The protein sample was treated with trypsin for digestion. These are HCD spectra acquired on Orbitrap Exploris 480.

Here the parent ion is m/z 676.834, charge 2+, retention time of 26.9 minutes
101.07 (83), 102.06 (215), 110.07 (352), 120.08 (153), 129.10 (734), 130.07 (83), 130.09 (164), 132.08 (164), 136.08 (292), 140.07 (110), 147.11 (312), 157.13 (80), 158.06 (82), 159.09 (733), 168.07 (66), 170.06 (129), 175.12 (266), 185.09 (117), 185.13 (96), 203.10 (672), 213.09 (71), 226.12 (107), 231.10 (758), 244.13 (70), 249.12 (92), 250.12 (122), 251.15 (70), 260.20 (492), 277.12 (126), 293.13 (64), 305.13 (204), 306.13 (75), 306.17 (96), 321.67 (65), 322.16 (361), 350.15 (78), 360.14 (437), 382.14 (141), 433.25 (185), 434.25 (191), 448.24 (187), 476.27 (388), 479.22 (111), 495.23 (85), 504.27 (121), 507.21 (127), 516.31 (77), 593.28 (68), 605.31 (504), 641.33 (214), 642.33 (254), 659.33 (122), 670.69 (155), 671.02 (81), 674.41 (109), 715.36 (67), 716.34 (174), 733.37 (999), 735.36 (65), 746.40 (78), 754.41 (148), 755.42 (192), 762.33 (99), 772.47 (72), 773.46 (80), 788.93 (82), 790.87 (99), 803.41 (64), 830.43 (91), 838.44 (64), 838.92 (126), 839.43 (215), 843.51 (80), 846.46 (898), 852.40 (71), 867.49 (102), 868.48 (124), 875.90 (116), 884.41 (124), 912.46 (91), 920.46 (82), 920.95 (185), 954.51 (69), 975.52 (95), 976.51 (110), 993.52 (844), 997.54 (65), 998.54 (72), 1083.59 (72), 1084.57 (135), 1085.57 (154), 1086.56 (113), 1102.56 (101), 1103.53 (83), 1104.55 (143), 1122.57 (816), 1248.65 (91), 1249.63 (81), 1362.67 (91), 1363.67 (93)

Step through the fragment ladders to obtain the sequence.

For the precursor at m/z 676.834 in charge state 2+, the neutral mass is 1351.653 Da.

Take water plus a proton (19.018) as the start and read the y series from the C-terminus:
y1 175.12: +156.10 = R
y2 306.17: +131.05 = M
y4 476.27: +170.10 = a mass that would fit A + V, or G + L/I
y5 605.31: +129.04 = E
y6 733.37: +128.06 = Q
y7 846.46: +113.09 = L/I
y8 993.52: +147.06 = F
y9 1122.57: +129.05 = E
MH+ exceeds the last y ion by 230.09, corresponding to a mass that would fit E + T, or M + V

b series (read from the N-terminus; start 1.007, a proton):
b2 231.10: +230.09 = a mass that would fit E + T, or M + V
b3 360.14: +129.04 = E
b4 507.21: +147.07 = F

Sequence with mass gaps: {230.09}EFLQE{170.10}MR. Read L as L or I.

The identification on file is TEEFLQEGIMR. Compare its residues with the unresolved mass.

TE accounts for the 230.09 gap (calc. 230.090).
GI accounts for the 170.10 gap (calc. 170.106).
The peptide's calculated mass is 1351.644 Da.

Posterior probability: 99%
Annotation:
- y1 +R, 175.12
- y2 +M, 306.17
- y4 +GI, 476.27
- y5 +E, 605.31
- y6 +Q, 733.37
- y7 +L, 846.46
- y8 +F, 993.52
- y9 +E, 1122.57
- b2 +TE, 231.10
- b3 +E, 360.14
- b4 +F, 507.21
- y6-H2O, 715.36
- y6-NH3, 716.34
- y8-H2O, 975.52
- y9-H2O, 1104.55
- b2-H2O, 213.09
- a2, 203.10
- a4, 479.22
- Q immonium, 101.07
- E immonium, 102.06
- F immonium, 120.08
Probably mixed in: WYADKNYSELLHEDLK, 3+, precursor 675.33. Ions: y1 147.11, y2 260.20, y4 504.27, y5 641.33, y6 754.41, y7 867.49